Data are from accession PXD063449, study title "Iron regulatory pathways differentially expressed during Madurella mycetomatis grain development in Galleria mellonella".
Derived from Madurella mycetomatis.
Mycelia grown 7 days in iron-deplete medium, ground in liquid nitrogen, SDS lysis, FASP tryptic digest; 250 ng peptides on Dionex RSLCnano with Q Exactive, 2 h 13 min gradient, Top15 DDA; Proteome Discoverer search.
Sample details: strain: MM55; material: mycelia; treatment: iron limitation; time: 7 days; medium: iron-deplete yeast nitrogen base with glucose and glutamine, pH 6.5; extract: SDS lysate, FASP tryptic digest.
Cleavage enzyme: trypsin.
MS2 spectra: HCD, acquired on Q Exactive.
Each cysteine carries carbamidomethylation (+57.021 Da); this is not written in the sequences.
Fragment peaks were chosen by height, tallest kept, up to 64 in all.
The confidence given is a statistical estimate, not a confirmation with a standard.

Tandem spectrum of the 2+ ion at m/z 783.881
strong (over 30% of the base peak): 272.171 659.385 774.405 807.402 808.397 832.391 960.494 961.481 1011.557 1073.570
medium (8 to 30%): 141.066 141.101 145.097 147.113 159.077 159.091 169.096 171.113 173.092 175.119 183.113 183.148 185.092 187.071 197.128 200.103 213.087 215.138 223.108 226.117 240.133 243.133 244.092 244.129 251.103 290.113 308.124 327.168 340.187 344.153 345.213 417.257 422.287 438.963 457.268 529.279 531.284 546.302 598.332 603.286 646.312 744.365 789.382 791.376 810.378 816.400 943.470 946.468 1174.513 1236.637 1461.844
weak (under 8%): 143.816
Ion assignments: 147.113 = y1; 417.257 = y3; 546.302 = y4; 659.385 = y5; 774.405 = y6; 960.494 = y7; 1073.570 = y8; 1236.637 = y9; 187.071 = b2; 244.092 = b3; 529.279 = y4-NH3; 943.470 = y7-NH3; 159.077 = a2; 290.113 = int. GSY-H2O; 308.124 = int. GSY; 159.091 = imm W
Peptide candidates:
- GEGSYLWDIENRK (very high, 99%)
Modified residues: none | Chemical formula: C69H103N19O23 | Explained intensity: 39% | Cleavages seen: 10 of 12 | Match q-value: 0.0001